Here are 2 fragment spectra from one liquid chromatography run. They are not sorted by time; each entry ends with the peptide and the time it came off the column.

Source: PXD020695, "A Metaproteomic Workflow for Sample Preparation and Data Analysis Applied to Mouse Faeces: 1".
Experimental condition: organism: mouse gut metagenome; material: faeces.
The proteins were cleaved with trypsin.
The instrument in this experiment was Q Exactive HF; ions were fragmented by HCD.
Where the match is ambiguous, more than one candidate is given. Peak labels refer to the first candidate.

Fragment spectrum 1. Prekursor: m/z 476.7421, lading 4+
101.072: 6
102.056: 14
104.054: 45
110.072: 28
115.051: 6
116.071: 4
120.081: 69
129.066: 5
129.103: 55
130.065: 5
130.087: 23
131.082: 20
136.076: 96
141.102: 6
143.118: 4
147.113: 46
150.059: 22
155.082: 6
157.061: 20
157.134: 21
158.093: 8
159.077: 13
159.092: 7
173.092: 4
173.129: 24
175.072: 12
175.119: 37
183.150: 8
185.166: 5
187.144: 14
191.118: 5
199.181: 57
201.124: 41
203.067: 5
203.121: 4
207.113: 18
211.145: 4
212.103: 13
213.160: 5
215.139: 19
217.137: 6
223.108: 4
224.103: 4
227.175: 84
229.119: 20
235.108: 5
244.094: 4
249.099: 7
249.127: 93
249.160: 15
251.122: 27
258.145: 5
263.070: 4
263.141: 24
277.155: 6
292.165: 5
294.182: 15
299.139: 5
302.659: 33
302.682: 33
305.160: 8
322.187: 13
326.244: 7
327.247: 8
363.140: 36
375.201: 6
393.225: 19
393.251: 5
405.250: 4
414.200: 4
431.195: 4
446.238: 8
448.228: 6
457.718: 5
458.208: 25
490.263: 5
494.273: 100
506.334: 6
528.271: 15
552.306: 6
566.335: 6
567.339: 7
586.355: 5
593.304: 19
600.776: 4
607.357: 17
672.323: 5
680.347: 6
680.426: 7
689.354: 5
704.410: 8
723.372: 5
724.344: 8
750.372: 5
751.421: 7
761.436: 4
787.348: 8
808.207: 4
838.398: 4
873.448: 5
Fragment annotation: y4 (494.273), immonium F (120.081), y1 (175.119), immonium H (110.072), b8++ (458.208), y3 (393.225), y5 (607.357), b4 (528.271), y2 (322.187), y2-NH3 (305.160), b7 (787.348), y1-NH3 (158.093), y6 (704.410), immonium Q (101.072), b6 (672.323), b11++ (600.776), internal GN[+0.9840]QL (414.200), y7 (761.436)
ID: RFSHSGN[+0.9840]QLDGPITAFR
Confidence in the match: high, 90%
Close rivals: RFSHSGNQ[+0.9840]LDGPITAFR (very low, 5%)
These differ only in where the modification sits.
Retention time: 50.0 min

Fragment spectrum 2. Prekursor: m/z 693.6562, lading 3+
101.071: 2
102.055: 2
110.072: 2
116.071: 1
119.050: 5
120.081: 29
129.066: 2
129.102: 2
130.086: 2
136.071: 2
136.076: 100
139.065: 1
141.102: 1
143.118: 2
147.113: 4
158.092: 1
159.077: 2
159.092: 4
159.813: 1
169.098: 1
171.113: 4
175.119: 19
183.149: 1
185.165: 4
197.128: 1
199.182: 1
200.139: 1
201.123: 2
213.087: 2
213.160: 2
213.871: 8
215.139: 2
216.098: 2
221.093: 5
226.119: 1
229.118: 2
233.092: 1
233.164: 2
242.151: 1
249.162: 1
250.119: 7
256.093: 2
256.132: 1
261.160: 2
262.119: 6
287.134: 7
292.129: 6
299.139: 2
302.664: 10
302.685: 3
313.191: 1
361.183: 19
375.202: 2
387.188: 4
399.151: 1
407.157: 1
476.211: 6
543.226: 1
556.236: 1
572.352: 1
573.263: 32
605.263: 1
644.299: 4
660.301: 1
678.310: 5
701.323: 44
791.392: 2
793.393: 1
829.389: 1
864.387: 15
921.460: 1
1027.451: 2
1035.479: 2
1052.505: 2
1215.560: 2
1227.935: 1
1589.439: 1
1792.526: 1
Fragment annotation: immonium Y (136.076), y7 (701.323), y5 (573.263), immonium F (120.081), y3 (361.183), y1 (175.119), y8 (864.387), y5++ (287.134), internal YQ (292.129), y4 (476.211), internal FN (262.119), b6 (678.310), internal YG (221.093), b4 (387.188), y6 (644.299), b2 (171.113), internal GA (129.066), b10 (1215.560), y9 (1027.451), internal LF (261.160), internal LF-CO (233.164), immonium Q (101.071), b7 (791.392), b9-NH3 (1035.479), internal LFN (375.202), internal PD (213.087), a2 (143.118), b9 (1052.505), internal GT (159.077), b6-H2O (660.301), internal AP-CO (141.102), y1-NH3 (158.092), internal PDAD (399.151), internal N[+0.9840]YQ (407.157), internal AP (169.098), internal QL (242.151), y5-NH3 (556.236), internal GAP (226.119)
ID: LGTN[+0.9840]YQLFNYYGAPDADR
Confidence in the match: high, 95%
Retention time: 88.4 min